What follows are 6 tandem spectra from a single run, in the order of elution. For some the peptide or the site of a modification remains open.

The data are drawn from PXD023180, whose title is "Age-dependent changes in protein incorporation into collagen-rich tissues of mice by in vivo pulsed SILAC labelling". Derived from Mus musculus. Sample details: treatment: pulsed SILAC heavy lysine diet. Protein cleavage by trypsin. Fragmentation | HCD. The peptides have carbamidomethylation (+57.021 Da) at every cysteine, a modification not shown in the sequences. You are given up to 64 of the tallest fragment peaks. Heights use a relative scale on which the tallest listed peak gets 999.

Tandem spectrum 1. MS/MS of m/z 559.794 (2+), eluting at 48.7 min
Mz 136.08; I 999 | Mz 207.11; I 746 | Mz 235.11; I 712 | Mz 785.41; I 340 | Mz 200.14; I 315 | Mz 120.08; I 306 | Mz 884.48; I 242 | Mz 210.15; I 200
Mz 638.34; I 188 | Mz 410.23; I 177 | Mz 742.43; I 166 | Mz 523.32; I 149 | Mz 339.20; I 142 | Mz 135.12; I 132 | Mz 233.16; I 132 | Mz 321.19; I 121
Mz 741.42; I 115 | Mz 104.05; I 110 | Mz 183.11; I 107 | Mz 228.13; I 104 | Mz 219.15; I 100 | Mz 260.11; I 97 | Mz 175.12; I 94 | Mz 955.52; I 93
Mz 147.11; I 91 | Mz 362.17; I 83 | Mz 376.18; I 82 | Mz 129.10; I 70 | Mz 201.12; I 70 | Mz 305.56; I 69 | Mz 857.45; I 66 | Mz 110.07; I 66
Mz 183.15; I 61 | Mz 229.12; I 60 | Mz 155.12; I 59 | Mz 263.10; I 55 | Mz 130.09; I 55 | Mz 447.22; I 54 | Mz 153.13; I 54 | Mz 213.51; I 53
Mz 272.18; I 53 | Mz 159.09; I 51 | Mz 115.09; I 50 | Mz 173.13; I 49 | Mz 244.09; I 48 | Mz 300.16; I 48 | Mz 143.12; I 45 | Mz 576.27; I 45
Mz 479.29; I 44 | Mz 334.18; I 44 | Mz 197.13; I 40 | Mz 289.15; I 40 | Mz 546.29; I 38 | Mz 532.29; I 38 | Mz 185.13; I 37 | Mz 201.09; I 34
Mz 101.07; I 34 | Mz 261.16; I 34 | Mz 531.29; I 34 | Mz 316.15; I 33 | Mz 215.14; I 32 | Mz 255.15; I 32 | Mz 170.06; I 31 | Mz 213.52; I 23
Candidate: YAVFDLAEGK[+6.0201] 99%
Modified residues: a heavy SILAC label on K10
Monoisotopic mass: 1117.5751 Da
Measured neutral mass: 1117.573 Da
Peak assignments: 136.08 [immonium Y]; 207.11 [a2]; 235.11 [b2]; 785.41 [y7]; 120.08 [immonium F]; 884.48 [y8]; 210.15 [y2]; 638.34 [y6]; 410.23 [y4]; 523.32 [y5]; 339.20 [y3]; 135.12 [y1-H2O]; 321.19 [y3-H2O]; 955.52 [y9]; 362.17 [internal VFD]; 376.18 [internal FDL]; 201.12 [internal DL-CO]; 229.12 [internal DL]; 263.10 [internal FD]; 447.22 [internal FDLA]; 153.13 [y1]; 300.16 [internal DLA]; 334.18 [b3]; 185.13 [internal LA]; 201.09 [internal AE]

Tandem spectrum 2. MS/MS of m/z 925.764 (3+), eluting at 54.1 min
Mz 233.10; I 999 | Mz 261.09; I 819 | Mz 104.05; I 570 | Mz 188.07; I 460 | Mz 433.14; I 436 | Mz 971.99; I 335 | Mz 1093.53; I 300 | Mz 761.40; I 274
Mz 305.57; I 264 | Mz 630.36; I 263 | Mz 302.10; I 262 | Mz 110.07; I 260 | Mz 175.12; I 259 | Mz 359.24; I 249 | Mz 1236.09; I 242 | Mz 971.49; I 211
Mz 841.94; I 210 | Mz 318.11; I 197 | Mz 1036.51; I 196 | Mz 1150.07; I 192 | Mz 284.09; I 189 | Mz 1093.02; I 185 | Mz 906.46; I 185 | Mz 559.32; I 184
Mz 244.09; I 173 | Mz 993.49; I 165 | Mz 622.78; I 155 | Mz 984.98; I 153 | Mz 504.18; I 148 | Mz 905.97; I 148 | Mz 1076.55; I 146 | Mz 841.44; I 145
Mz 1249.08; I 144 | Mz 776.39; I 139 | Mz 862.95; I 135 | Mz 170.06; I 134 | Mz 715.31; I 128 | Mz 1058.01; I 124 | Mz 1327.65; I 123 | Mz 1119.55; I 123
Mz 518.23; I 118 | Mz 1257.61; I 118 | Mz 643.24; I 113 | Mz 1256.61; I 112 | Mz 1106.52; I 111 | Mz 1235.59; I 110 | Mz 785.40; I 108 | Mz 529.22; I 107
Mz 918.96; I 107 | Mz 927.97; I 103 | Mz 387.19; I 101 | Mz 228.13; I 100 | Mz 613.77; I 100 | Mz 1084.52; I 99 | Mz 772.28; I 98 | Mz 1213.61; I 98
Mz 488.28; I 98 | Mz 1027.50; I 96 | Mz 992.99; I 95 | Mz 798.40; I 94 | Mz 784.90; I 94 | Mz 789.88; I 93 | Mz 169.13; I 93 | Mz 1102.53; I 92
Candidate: MEGDLNEMEIQLNHSN[+0.9840]RMAAEALR selected as M+2 90%
Modified residues: deamidation on N16
Monoisotopic mass: 2772.2629 Da
Measured neutral mass: 2774.270 Da (M+2 peak)
Peak assignments: 233.10 [a2]; 261.09 [b2]; 104.05 [immonium M]; 433.14 [b4]; 761.40 [y7]; 630.36 [y6]; 302.10 [internal EGD]; 110.07 [immonium H]; 175.12 [y1]; 359.24 [y3]; 318.11 [b3]; 284.09 [internal EGD-H2O]; 559.32 [y5]; 244.09 [internal NE]; 993.49 [y17²⁺ M+1]; 504.18 [internal NEME]; 862.95 [y15²⁺]; 1119.55 [y10]; 1257.61 [y11 M+1]; 643.24 [b6-NH3]; 1256.61 [y11]; 918.96 [y16-NH3²⁺]; 228.13 [internal LN]; 772.28 [b7-NH3]; 488.28 [y4]; 992.99 [y17²⁺]; 1102.53 [y10-NH3]

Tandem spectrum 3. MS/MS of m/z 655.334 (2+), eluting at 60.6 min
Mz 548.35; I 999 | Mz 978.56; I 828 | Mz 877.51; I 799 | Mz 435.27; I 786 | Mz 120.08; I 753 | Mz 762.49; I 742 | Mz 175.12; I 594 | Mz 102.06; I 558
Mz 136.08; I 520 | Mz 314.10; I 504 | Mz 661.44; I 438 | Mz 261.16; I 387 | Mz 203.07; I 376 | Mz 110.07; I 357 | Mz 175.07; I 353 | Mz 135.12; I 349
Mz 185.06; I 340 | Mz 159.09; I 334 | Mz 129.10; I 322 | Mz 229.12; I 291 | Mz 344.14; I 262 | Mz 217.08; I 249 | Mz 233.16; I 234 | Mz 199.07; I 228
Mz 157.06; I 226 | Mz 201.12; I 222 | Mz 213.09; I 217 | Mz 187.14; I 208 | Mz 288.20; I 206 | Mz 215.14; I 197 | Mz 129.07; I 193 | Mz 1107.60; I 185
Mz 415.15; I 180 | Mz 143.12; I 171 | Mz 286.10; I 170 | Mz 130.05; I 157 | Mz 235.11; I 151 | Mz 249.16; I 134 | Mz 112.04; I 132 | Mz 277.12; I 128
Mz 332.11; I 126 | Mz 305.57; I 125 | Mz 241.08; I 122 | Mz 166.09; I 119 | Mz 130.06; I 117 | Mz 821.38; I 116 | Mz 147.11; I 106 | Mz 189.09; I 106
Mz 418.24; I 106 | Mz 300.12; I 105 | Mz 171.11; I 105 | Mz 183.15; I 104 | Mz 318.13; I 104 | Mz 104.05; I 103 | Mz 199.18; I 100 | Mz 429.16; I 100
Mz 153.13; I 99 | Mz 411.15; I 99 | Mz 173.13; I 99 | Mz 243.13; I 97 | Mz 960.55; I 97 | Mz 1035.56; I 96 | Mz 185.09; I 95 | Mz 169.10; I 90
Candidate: N[+0.9840]SETDTIIFIR 98%
Modified residues: deamidation on N1
Monoisotopic mass: 1308.6561 Da
Measured neutral mass: 1308.653 Da
Peak assignments: 548.35 [y4]; 978.56 [y8]; 877.51 [y7]; 435.27 [y3]; 120.08 [immonium F]; 762.49 [y6]; 175.12 [y1]; 102.06 [immonium E]; 314.10 [b3-H2O]; 661.44 [y5]; 261.16 [internal IF]; 203.07 [b2]; 175.07 [a2]; 185.06 [b2-H2O]; 217.08 [internal SE]; 233.16 [internal IF-CO]; 199.07 [internal SE-H2O]; 187.14 [internal TI-CO]; 288.20 [y2]; 215.14 [internal TI]; 1107.60 [y9]; 415.15 [b4-H2O]; 332.11 [b3]; 189.09 [internal SE-CO]; 418.24 [y3-NH3]; 300.12 [internal SET-H2O]; 318.13 [internal SET]; 960.55 [y8-H2O]

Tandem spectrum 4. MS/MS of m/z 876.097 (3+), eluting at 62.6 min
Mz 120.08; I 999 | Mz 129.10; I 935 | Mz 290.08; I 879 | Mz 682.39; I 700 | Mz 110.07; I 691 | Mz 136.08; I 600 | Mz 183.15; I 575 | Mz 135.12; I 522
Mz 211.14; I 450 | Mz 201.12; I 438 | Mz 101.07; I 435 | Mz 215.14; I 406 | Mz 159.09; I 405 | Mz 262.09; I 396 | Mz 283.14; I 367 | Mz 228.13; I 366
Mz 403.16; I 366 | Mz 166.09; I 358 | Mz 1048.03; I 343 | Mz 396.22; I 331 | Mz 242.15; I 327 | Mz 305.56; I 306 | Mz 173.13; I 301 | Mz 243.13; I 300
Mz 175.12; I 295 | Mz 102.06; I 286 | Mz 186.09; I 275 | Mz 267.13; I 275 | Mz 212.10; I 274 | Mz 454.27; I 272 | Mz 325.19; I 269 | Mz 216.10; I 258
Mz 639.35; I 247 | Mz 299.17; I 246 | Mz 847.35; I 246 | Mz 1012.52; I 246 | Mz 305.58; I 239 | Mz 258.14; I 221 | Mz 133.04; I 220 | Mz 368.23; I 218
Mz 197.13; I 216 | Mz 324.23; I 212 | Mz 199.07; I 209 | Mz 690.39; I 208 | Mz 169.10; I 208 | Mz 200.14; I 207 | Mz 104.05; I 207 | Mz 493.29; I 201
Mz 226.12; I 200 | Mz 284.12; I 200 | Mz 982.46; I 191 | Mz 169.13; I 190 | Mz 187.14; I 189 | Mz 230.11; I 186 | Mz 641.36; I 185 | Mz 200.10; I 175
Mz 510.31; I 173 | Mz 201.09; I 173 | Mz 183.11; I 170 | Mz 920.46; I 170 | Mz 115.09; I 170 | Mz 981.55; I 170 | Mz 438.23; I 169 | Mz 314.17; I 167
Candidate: CELQAALEEAEASLEHEEGKILR selected as M+1 45% or CEIQAALEEAEASLEHEEGKILR selected as M+1 45%
These differ only by I and L, which have the same mass.
Measured neutral mass: 2625.269 Da (M+1 peak)
Peak assignments, assuming the first: 290.08 [b2]; 110.07 [immonium H]; 101.07 [immonium Q]; 262.09 [a2]; 403.16 [b3]; 1048.03 [y19²⁺]; 175.12 [y1]; 102.06 [immonium E]; 1012.52 [y18²⁺]; 133.04 [a1]; 920.46 [y16²⁺]; 981.55 [y8]

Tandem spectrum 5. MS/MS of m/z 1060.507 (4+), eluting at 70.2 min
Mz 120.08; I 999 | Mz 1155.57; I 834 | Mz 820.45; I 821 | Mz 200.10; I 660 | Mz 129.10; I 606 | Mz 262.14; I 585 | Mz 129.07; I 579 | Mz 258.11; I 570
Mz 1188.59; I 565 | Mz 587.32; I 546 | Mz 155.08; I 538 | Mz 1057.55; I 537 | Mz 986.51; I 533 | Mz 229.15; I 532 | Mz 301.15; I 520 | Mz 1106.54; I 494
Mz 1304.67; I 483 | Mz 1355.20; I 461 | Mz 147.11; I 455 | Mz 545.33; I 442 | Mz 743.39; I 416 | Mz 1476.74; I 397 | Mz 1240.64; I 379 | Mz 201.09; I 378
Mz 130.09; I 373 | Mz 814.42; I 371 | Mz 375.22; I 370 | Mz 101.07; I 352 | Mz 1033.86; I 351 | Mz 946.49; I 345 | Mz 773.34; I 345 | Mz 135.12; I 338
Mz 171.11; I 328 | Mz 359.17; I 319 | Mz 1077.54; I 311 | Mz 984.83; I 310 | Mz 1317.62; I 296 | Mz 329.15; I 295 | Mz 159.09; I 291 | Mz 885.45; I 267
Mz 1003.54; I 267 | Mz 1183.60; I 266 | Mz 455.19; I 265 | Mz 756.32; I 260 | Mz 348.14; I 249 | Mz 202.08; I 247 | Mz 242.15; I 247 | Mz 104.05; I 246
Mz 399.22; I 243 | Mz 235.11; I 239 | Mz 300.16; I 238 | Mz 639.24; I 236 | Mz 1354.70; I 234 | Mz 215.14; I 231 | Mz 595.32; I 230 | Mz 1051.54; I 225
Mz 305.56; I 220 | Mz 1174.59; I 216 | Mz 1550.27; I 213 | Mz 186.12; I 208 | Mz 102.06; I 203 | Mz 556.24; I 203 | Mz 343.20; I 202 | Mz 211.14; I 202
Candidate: AGAEGSSNVFSMFDQTQIQEFKEAFTVIDQN[+0.9840]RDGIIDK selected as M+2 35% or AGAEGSSNVFSMFDQTQ[+0.9840]IQEFKEAFTVIDQNRDGIIDK selected as M+2 25% or AGAEGSSNVFSMFDQTQIQ[+0.9840]EFKEAFTVIDQNRDGIIDK selected as M+2 15% or AGAEGSSNVFSMFDQTQIQEFKEAFTVIDQ[+0.9840]NRDGIIDK selected as M+2 10%
Measured neutral mass: 4237.999 Da (M+2 peak)
Peak assignments, assuming the first: 120.08 [immonium F]; 1155.57 [y29³⁺]; 200.10 [b3]; 129.10 [y1-H2O]; 262.14 [y2]; 129.07 [b2]; 258.11 [internal QE]; 1188.59 [y30³⁺]; 301.15 [a4]; 1106.54 [y28³⁺]; 1304.67 [y22²⁺]; 1355.20 [y23²⁺]; 147.11 [y1]; 545.33 [y5]; 1476.74 [y25²⁺]; 1240.64 [y21²⁺]; 201.09 [internal AE]; 130.09 [y1-NH3]; 375.22 [y3]; 101.07 [a2]; 1033.86 [y26³⁺]; 946.49 [y24³⁺]; 773.34 [b9]; 171.11 [internal GI]; 1077.54 [y27³⁺]; 984.83 [y25³⁺]; 329.15 [b4]; 455.19 [b6-H2O]; 756.32 [b9-NH3]; 202.08 [internal SN]; 242.15 [internal QI]; 104.05 [immonium M]; 399.22 [internal DGII]; 235.11 [internal FS]; 1174.59 [y10]; 1550.27 [y26²⁺]; 102.06 [immonium E]; 343.20 [internal TQI]

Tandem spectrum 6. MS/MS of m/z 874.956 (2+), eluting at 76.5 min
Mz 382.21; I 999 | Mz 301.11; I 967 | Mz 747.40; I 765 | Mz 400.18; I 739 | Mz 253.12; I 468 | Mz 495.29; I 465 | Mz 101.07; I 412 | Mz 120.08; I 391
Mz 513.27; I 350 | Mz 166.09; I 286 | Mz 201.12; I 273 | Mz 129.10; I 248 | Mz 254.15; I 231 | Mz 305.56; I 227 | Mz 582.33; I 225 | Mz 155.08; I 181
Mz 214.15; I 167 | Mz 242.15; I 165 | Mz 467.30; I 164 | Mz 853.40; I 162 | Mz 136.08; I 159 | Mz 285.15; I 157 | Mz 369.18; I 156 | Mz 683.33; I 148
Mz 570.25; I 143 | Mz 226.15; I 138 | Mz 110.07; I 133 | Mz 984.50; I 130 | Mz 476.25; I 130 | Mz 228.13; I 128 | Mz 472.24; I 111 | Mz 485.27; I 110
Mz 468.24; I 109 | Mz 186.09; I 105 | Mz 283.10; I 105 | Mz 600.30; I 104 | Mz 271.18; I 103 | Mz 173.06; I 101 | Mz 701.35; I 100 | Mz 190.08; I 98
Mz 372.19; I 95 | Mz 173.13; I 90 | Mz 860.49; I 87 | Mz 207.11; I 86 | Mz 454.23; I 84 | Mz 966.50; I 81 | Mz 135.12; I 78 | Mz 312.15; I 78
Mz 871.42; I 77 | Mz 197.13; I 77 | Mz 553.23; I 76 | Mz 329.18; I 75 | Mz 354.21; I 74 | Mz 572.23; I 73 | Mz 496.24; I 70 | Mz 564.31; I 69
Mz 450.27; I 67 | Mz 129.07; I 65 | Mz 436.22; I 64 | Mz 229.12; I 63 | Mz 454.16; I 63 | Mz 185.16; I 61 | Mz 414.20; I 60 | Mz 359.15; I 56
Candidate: DGQVISTSTLPGVQISF 99%
Modified residues: none
Monoisotopic mass: 1747.8992 Da
Measured neutral mass: 1747.897 Da
Peak assignments: 382.21 [internal PGVQ]; 301.11 [b3]; 747.40 [y7]; 400.18 [b4]; 253.12 [y2]; 495.29 [internal PGVQI]; 101.07 [immonium Q]; 120.08 [immonium F]; 513.27 [b5]; 166.09 [y1]; 201.12 [internal IS]; 254.15 [internal PGV]; 582.33 [internal PGVQIS]; 155.08 [internal PG]; 214.15 [internal QI-CO]; 242.15 [internal QI]; 285.15 [internal GQV]; 683.33 [b7-H2O]; 984.50 [b10-H2O]; 476.25 [y4-H2O]; 228.13 [internal QV]; 485.27 [a5]; 186.09 [internal GQ]; 283.10 [b3-H2O]; 600.30 [b6]; 173.06 [b2]; 701.35 [b7]; 372.19 [a4]; 173.13 [internal IS-CO]; 860.49 [y8]; 329.18 [internal QIS]; 496.24 [b5-NH3]